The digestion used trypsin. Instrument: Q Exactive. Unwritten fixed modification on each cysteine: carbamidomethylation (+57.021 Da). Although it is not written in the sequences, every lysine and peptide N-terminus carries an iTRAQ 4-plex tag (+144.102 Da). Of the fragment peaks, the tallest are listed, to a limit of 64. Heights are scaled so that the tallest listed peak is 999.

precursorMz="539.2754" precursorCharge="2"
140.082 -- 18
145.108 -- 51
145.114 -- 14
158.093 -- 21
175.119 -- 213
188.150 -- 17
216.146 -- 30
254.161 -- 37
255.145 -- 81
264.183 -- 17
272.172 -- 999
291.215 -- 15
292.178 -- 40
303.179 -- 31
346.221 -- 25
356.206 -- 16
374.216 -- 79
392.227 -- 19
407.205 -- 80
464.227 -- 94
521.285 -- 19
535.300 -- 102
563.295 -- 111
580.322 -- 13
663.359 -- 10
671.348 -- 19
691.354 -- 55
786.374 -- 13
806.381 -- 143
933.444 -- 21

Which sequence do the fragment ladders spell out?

Precursor neutral mass is 1076.536 Da (m/z 539.2754, charge state 2+).

y ladder, read from the C-terminal end, beginning with water plus a proton (19.018):
y1 175.119: +156.101 = R
y2 272.172: +97.053 = P
y? 671.348: +399.176 = a stretch of undetermined residues
y? 786.374: +115.026 = D
Gap from the last y ion to MH+: 291.17 = F with the terminal +144.10

From a start of one proton (1.007), the b ions read from the N-terminal end:
b1 292.178: +291.171 = F with the terminal +144.10
b2 407.205: +115.027 = D
b3 464.227: +57.022 = G
b4 563.295: +99.068 = V
b5 691.354: +128.059 = Q
b6 806.381: +115.027 = D
The whole peptide (MH+ - H2O) lies 253.15 above the last b ion, matching possibly P + R

So the match is FDGVQDPR, and its mass works out to 1076.537 Da.

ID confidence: very strong
Assigned peaks: 145.108 = whole tag | 158.093 = y1-NH3 | 175.119 = y1 | 254.161 = y2-H2O | 255.145 = y2-NH3 | 264.183 = a1 | 272.172 = y2 | 292.178 = b1 | 407.205 = b2 | 464.227 = b3 | 535.300 = a4 | 563.295 = b4 | 663.359 = a5 | 671.348 = y6 | 691.354 = b5 | 786.374 = y7 | 806.381 = b6